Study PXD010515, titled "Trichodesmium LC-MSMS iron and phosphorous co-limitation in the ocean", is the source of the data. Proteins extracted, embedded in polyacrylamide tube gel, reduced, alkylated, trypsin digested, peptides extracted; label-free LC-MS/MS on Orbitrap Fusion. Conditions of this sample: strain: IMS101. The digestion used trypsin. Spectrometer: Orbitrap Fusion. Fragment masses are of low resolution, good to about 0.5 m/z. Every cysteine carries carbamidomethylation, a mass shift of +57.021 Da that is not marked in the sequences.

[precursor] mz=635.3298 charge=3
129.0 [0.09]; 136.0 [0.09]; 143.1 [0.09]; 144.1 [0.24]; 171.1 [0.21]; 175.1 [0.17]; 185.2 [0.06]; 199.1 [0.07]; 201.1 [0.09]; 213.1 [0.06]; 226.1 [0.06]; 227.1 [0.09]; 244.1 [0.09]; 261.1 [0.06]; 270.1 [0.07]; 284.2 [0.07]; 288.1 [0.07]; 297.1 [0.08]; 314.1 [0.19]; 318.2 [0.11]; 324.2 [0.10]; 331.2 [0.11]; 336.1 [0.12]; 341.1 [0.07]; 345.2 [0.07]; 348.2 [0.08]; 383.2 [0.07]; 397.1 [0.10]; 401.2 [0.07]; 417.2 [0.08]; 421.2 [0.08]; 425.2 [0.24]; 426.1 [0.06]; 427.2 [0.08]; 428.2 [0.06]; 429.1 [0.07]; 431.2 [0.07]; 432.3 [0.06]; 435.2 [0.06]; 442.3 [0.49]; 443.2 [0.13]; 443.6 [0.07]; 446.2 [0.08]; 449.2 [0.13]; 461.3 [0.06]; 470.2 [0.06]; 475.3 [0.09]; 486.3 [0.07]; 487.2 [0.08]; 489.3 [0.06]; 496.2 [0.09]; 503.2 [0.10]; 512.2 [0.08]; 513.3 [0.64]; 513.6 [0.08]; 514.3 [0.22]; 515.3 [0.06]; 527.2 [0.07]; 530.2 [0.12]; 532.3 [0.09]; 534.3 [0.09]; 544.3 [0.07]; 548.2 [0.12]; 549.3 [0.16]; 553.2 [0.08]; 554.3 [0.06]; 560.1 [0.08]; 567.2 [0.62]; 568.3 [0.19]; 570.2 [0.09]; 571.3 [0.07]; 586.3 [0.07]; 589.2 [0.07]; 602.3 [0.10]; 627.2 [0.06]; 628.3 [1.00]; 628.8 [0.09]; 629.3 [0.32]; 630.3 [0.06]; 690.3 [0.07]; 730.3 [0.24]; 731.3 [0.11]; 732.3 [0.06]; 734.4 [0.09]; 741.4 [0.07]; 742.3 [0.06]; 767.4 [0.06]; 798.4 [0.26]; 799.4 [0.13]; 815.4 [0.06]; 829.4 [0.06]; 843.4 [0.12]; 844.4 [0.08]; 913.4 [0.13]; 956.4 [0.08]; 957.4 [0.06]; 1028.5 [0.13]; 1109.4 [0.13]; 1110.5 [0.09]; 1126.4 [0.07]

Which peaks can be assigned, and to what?
175.1 -> y(1); 345.2 -> y(3); 442.3 -> y(4); 513.3 -> y(5); 628.3 -> y(6); 741.4 -> y(7); 798.4 -> y(8); 913.4 -> y(9); 1028.5 -> y(10); 201.1 -> b(2); 435.2 -> b(4); 548.2 -> b(5); 425.2 -> y(4)-NH3; 843.4 -> y(16)-H2O++; 417.2 -> b(4)-H2O; 530.2 -> b(5)-H2O; 487.2 -> b(9)-H2O++; 734.4 -> a(7); 496.2 -> b(9)++ or y(5)-NH3; 426.1 -> y(4)-NH3 13C; 443.2 -> y(4) 13C; 799.4 -> y(8) 13C

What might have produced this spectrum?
{"VTSFLITNDDGIDAPGIR": "99%"}

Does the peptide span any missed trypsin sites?
None were missed.

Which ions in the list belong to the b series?
b2, b4 and b5.

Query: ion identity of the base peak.
Peak m/z 628.3 -> y(6): the last 6 residues (DAPGIR), charge 1+.